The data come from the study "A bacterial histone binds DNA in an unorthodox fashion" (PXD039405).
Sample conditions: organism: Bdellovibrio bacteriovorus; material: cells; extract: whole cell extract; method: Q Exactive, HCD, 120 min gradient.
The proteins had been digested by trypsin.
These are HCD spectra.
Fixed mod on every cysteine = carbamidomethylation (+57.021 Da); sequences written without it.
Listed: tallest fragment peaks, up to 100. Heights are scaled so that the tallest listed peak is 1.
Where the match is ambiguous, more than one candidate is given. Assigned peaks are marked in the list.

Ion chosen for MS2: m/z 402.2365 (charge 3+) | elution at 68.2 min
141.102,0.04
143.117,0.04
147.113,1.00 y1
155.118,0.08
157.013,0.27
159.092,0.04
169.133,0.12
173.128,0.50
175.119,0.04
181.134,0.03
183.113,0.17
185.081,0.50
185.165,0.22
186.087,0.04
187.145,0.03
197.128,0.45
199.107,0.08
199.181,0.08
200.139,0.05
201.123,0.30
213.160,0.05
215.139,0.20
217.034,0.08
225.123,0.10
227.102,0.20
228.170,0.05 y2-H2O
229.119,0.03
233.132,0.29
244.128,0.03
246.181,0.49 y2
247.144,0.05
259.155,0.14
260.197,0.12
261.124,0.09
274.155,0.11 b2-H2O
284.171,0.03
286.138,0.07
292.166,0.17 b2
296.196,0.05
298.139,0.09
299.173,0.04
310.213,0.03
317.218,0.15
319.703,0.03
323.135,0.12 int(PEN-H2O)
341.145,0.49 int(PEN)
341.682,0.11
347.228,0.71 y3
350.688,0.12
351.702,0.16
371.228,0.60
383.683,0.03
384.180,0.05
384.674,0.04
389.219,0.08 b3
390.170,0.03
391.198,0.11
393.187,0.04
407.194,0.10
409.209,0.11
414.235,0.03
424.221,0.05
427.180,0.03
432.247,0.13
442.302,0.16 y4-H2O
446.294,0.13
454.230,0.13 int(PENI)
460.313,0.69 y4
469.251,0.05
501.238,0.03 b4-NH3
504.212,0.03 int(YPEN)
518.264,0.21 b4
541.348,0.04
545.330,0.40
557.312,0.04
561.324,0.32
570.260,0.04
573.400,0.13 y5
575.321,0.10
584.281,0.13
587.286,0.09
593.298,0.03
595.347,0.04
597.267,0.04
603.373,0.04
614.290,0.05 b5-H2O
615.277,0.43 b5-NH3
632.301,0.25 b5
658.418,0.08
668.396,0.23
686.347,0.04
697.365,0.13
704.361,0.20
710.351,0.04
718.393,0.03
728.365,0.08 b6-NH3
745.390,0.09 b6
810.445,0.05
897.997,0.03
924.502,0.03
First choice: KYPENILTVK
Match probability: 99%
Lower-ranked matches: -
Modified residues: none; Mass error: +1.1 ppm; Protein: Putative outer membrane protein (yiaD, Q6MJK7); Residues: 128-137; Organism: Bdellovibrio bacteriovorus; Residues the ladder does not order: K1-Y2